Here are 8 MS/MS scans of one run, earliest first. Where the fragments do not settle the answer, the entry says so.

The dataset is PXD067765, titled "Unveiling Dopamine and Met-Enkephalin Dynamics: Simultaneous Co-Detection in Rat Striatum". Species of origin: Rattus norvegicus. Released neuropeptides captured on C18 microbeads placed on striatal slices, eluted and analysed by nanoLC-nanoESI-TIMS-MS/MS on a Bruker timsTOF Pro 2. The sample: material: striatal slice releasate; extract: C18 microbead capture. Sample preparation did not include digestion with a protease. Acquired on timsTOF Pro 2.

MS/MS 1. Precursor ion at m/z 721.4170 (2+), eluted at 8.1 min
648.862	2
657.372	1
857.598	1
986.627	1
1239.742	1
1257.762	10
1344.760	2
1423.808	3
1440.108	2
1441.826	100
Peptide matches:
1. PSPSSETPKKKKK, good
PTMs: none | Theoretical neutral mass: 1440.8300 Da | Measured neutral mass: 1440.819 Da | Stretches of unproven order: P3-S5, T7-K13
Assignments:
857.60	y7
986.63	y8
1239.74	y11-H2O
1257.76	y11
1344.76	y12
1441.83	precursor

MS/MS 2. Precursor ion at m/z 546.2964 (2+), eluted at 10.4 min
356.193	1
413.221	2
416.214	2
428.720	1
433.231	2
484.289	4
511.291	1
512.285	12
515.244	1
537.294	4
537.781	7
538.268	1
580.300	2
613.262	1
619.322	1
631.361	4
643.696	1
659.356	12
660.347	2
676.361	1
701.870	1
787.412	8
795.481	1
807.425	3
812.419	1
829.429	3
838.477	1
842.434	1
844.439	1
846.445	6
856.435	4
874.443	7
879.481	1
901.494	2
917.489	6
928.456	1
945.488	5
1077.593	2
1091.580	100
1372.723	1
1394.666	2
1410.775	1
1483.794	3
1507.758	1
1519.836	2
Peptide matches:
1. RQAGVFQSAK, firm
PTMs: none | Theoretical neutral mass: 1090.5883 Da | Measured neutral mass: 1090.578 Da | Stretches of unproven order: R1-Q2
Assignments:
356.19	b3
413.22	b4
416.21	y4-NH3
428.72	b8-H2O²⁺
433.23	y4
484.29	a5
512.29	b5
537.29	precursor-H2O²⁺
537.78	precursor-NH3²⁺
580.30	y5
631.36	a6
659.36	b6
787.41	b7
807.43	y8
846.45	a8
856.44	b8-H2O
874.44	b8
917.49	y9-H2O
928.46	b9-NH3
945.49	b9
1091.58	precursor

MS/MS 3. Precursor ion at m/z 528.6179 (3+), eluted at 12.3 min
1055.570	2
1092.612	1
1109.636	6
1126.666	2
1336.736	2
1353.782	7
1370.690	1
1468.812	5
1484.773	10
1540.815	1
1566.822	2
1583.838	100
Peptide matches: unidentified
Measured neutral mass: 1582.832 Da

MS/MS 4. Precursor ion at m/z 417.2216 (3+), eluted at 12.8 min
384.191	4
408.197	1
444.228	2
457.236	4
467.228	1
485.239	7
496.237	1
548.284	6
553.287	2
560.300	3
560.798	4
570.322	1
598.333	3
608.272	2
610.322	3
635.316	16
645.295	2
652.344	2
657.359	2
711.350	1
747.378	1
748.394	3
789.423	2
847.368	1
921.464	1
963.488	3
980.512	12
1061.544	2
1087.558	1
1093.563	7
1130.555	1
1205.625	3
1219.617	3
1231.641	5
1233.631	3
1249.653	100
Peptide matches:
1. [Acetyl]-ARNTLSSRFR, good
PTMs: acetylation on the N-terminus | Theoretical neutral mass: 1248.6687 Da | Measured neutral mass: 1248.643 Da | Stretches of unproven order: A1-R2, S6-R10
Assignments:
384.19	b3
467.23	b4-H2O
485.24	b4
548.28	y4-NH3
560.30	y9-NH3²⁺
635.32	y5-NH3
652.34	y5
748.39	y6-NH3
963.49	y8-NH3
980.51	y8
1249.65	precursor

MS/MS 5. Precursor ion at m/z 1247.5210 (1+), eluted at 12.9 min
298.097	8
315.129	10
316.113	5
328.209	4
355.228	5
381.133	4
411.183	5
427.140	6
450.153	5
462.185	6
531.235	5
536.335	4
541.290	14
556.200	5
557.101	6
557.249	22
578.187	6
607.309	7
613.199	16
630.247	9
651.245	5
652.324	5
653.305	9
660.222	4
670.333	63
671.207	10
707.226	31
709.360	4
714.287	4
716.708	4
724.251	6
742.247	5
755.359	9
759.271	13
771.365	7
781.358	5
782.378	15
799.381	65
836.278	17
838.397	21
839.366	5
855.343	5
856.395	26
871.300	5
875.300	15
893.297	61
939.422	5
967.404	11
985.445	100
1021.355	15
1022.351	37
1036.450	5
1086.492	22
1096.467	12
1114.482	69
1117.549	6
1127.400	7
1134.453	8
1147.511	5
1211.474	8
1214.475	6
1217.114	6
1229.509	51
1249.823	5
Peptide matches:
1. LLQGEEEGEED, firm
PTMs: none | Theoretical neutral mass: 1246.5201 Da | Measured neutral mass: 1246.514 Da | Stretches of unproven order: none
Assignments:
298.10	internal GEE-H2O
315.13	internal QGE
316.11	internal GEE
355.23	b3
541.29	b5
578.19	y5
652.32	b6-H2O
653.31	b6-NH3
670.33	b6
707.23	y6
781.36	b7-H2O
799.38	b7
836.28	y7
838.40	b8-H2O
839.37	b8-NH3
856.40	b8
875.30	y8-H2O
893.30	y8
967.40	b9-H2O
985.45	b9
1021.36	y9
1086.49	a10
1096.47	b10-H2O
1114.48	b10
1134.45	y10
1229.51	precursor-H2O

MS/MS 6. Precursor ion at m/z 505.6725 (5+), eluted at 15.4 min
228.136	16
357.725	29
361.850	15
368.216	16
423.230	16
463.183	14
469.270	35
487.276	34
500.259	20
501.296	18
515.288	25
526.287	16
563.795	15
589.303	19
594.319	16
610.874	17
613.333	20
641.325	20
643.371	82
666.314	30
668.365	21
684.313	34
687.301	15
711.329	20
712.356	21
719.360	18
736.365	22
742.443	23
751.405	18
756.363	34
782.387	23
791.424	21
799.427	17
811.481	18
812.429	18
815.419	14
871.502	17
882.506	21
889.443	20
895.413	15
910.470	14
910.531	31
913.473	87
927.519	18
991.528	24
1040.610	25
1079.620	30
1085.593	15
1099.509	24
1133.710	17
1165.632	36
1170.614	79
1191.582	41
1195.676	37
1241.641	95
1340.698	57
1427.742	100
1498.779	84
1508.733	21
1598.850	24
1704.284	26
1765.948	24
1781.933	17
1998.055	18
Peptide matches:
1. KTKEGVVQGVASVAEKTKEQASHL, firm
PTMs: none | Theoretical neutral mass: 2523.3657 Da | Measured neutral mass: 2523.326 Da | Stretches of unproven order: K1-E4, G5-V6, Q8-G9, E15-K16, E19-L24
Assignments:
228.14	internal VQ
469.27	b4-H2O
487.28	b4
500.26	y14³⁺
526.29	b5-H2O
643.37	b6
666.31	y6-H2O
684.31	y6
742.44	b7
799.43	y15²⁺
812.43	y7
910.47	b9-NH3
913.47	y8
927.52	b9
1079.62	b11-H2O
1170.61	y10
1241.64	y11
1340.70	y12
1427.74	y13
1498.78	y14
1765.95	y17-NH3

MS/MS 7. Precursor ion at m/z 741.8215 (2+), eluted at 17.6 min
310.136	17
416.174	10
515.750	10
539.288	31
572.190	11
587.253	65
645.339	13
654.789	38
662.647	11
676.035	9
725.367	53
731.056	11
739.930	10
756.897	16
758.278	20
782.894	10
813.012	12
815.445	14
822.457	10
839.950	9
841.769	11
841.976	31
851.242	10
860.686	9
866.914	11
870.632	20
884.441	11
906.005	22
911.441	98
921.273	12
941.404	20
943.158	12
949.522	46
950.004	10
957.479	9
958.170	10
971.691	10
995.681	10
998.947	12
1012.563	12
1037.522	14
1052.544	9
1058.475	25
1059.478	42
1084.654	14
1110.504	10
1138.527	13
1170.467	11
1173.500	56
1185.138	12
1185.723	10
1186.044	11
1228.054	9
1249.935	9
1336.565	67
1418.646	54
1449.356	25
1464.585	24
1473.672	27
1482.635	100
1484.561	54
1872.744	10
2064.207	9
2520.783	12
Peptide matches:
1. VGRPEWWM[Oxidation]DYQ, firm
PTMs: oxidation on M8 | Theoretical neutral mass: 1481.6398 Da | Measured neutral mass: 1481.628 Da | Stretches of unproven order: V1-E5
Assignments:
310.14	y2
539.29	b5
572.19	y4
587.25	b9²⁺
725.37	b6
758.28	y5
911.44	b7
1058.48	b8
1173.50	b9
1336.57	b10
1482.64	precursor

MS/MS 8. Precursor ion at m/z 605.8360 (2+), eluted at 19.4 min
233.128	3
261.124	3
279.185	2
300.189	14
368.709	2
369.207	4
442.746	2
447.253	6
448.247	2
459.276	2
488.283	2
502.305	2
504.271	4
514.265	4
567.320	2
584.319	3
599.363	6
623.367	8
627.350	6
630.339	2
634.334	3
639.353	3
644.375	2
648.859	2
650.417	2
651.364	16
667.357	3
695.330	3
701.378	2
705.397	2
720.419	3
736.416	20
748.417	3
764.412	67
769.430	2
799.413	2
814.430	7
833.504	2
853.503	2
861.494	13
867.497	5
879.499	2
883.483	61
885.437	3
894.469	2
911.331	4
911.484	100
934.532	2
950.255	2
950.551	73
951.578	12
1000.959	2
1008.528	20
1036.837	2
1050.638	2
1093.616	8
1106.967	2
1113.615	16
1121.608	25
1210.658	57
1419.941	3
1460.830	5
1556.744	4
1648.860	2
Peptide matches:
1. PYPRIHFPLA, firm
PTMs: none | Theoretical neutral mass: 1209.6659 Da | Measured neutral mass: 1209.657 Da | Stretches of unproven order: none
Assignments:
233.13	a2
261.12	b2
300.19	y3
447.25	y4
514.27	b4
584.32	y5
599.36	a5
627.35	b5
651.36	internal PRIHF
736.42	a6
748.42	internal PRIHFP
764.41	b6
853.50	y7
883.48	a7
894.47	b7-NH3
911.48	b7
950.55	y8
1008.53	b8
1093.62	a9
1113.62	y9
1121.61	b9
1210.66	precursor